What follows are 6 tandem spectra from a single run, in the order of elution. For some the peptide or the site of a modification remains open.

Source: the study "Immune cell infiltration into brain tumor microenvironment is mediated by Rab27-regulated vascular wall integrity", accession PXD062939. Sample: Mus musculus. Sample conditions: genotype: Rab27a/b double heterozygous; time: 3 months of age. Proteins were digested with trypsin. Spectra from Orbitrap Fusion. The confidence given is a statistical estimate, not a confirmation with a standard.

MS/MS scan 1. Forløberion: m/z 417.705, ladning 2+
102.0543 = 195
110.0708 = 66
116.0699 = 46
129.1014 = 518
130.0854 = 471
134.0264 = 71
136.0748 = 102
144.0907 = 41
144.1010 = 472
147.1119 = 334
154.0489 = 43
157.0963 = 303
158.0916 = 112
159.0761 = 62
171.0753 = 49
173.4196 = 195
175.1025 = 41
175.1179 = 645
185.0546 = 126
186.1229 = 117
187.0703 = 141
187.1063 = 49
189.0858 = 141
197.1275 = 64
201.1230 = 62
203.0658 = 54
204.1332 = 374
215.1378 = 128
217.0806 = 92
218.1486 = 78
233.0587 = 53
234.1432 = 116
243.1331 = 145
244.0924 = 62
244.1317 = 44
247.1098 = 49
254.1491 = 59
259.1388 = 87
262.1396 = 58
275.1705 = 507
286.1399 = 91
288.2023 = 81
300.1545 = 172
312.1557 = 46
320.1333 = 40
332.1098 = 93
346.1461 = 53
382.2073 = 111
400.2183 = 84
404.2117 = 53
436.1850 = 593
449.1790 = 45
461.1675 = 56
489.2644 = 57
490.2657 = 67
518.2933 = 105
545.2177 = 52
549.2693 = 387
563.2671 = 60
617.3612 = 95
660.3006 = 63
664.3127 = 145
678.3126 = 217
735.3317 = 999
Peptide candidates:
* VGELC[+58.0055]AGK, 90%
Identified fragments: immonium E (102.0543) | a2 (129.1014) | y1-NH3 (130.0854) | y1 (147.1119) | b2 (157.0963) | GE-CO internal (159.0761) | y2-H2O (186.1229) | GE internal (187.0703) | y2-NH3 (187.1063) | y2 (204.1332) | EL-CO internal (215.1378) | C[+58.0055]A internal (233.0587) | EL internal (243.1331) | y3 (275.1705) | b3 (286.1399) | GEL internal (300.1545) | y4 (436.1850) | GELC[+58.0055] internal (461.1675) | y5 (549.2693) | y6-H2O (660.3006) | y6 (678.3126) | y7 (735.3317)

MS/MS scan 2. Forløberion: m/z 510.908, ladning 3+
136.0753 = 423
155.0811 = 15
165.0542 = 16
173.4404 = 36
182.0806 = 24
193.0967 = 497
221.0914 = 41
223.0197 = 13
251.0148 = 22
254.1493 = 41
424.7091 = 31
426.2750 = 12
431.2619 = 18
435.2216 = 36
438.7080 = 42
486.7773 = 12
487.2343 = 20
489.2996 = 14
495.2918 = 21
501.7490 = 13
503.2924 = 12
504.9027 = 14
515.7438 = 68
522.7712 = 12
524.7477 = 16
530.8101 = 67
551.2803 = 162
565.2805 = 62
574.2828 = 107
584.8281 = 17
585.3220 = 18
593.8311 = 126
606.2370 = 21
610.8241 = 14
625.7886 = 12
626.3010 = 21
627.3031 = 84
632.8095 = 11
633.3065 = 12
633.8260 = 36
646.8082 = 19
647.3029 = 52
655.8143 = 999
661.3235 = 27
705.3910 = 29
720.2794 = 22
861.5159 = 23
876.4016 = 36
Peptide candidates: no reliable match

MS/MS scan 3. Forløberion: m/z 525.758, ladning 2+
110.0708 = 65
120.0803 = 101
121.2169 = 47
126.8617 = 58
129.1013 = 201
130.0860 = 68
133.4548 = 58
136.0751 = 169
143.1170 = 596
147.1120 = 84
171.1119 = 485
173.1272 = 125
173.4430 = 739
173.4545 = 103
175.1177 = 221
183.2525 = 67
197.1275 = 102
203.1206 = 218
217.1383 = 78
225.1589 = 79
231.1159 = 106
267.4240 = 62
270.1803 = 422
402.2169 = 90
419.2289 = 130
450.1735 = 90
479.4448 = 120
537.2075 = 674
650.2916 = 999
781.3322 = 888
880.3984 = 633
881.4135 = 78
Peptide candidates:
* AVVMISC[+58.0055]NR, 90%
Identified fragments: a2 (143.1170) | b2 (171.1119) | y1 (175.1177) | VM-CO internal (203.1206) | VM internal (231.1159) | b3 (270.1803) | y3 (450.1735) | y4 (537.2075) | y5 (650.2916) | y6 (781.3322) | y7 (880.3984)

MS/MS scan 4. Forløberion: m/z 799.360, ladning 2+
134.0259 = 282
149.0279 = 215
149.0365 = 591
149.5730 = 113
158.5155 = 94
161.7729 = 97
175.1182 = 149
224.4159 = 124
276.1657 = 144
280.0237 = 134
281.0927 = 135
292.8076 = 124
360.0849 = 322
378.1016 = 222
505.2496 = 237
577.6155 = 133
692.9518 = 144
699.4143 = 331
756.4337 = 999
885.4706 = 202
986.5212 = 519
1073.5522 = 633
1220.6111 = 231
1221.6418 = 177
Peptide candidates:
* DTC[+58.0055]FSTEGPNLVTR, 90%
Identified fragments: y1 (175.1182) | y2 (276.1657) | b3-H2O (360.0849) | y6 (699.4143) | y7 (756.4337) | y8 (885.4706) | y9 (986.5212) | y10 (1073.5522) | y11 (1220.6111)

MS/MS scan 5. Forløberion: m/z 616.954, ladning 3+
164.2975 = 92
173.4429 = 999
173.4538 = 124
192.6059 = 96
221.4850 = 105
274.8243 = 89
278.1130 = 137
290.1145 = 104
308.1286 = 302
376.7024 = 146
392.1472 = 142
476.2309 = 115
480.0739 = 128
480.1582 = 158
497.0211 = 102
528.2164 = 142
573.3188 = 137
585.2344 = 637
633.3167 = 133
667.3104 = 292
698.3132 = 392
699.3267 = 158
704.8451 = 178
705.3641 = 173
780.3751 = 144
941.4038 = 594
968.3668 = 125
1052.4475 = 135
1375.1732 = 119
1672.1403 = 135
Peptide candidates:
* FKEDFLQGGEIGGYC[+58.0055]K, 90%
Identified fragments: GGY internal (278.1130) | y2 (308.1286) | EDF internal (392.1472) | y4 (528.2164) | y5 (585.2344) | b5 (667.3104) | y6 (698.3132) | y9 (941.4038) | y10-NH3 (1052.4475)

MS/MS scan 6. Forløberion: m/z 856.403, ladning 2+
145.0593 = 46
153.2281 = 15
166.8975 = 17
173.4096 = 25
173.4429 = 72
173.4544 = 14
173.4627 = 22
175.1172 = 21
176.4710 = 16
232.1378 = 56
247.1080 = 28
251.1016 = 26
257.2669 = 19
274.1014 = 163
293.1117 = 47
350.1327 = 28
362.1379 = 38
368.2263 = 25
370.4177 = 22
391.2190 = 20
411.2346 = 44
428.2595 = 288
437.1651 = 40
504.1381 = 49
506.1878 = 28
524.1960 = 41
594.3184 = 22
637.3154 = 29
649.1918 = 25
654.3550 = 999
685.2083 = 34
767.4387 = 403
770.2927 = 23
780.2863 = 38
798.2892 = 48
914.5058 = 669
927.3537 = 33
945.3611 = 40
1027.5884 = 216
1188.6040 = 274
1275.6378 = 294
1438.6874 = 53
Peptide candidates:
* SGEYSC[+58.0055]IFLPEPVGR, 90%
Identified fragments: b2 (145.0593) | y1 (175.1172) | y2 (232.1378) | YS internal (251.1016) | b3 (274.1014) | EY internal (293.1117) | GEY internal (350.1327) | SC[+58.0055]I internal (362.1379) | y4-NH3 (411.2346) | y4 (428.2595) | b4 (437.1651) | b5-H2O (506.1878) | b5 (524.1960) | y6 (654.3550) | b6 (685.2083) | y7 (767.4387) | b7-H2O (780.2863) | b7 (798.2892) | y8 (914.5058) | b8-H2O (927.3537) | b8 (945.3611) | y9 (1027.5884) | y10 (1188.6040) | y11 (1275.6378) | y12 (1438.6874)